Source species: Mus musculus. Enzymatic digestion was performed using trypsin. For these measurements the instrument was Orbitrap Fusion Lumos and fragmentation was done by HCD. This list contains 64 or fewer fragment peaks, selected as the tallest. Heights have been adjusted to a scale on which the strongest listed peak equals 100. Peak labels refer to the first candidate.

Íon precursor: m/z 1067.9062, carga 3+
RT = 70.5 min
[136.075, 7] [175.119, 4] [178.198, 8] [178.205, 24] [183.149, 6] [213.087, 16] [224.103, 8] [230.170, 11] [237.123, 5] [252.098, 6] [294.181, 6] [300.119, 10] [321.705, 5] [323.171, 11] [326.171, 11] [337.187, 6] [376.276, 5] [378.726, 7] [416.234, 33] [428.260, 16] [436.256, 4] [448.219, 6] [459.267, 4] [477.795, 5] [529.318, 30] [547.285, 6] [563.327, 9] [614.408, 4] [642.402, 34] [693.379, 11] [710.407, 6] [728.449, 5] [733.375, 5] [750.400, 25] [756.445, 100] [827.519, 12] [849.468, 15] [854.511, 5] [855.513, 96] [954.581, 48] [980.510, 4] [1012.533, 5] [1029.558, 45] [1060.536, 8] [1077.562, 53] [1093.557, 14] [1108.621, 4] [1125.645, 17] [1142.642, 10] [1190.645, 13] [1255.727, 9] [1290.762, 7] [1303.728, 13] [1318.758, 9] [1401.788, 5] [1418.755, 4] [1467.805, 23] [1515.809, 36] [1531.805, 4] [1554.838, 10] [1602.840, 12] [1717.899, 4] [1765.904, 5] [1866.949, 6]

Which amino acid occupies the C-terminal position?
R = arginine.

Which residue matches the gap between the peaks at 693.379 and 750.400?
The gap comes to 57.021. The residue that fits is glycine (G), residue mass 57.021.

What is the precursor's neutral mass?
Neutral mass = 3 × (m/z − 1.00728) = 3200.697 Da.

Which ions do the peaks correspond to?
m/z 175.119: y1 +R
m/z 459.267: y4 +QGV
m/z 693.379: y6 +PH
m/z 750.400: y7 +G
m/z 849.468: y8 +V
m/z 980.510: y9 +M
m/z 1077.562: y10 +P
m/z 1190.645: y11 +L
m/z 1303.728: y12 +I
m/z 1418.755: y13 +D
m/z 1515.809: y14 +P
m/z 1602.840: y15 +S
m/z 1765.904: y16 +Y
m/z 1866.949: y17 +T
m/z 416.234: b2 +[TMT6plex]-AD
m/z 529.318: b3 +I
m/z 642.402: b4 +I
m/z 756.445: b5 +N
m/z 855.513: b6 +V
m/z 954.581: b7 +V
m/z 1125.645: b9 +NG
m/z 733.375: y7-17
m/z 1060.536: y10-17
m/z 1108.621: b9-17
m/z 1318.758: b11-17
m/z 614.408: a4
m/z 728.449: a5
m/z 827.519: a6
m/z 213.087: internal PD
m/z 300.119: internal SPD
m/z 326.171: internal PDI
m/z 136.075: imm(Y)
m/z 230.170: intact tag

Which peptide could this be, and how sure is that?
* [TMT6plex]-ADIINVVNGPITYSPDILPMVGPHQGVR (0.90)

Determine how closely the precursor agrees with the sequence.
The error is -7.8 ppm relative to the theoretical m/z of 1067.9146.

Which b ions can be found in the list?
b2, b3, b4, b5, b6, b7 and b9.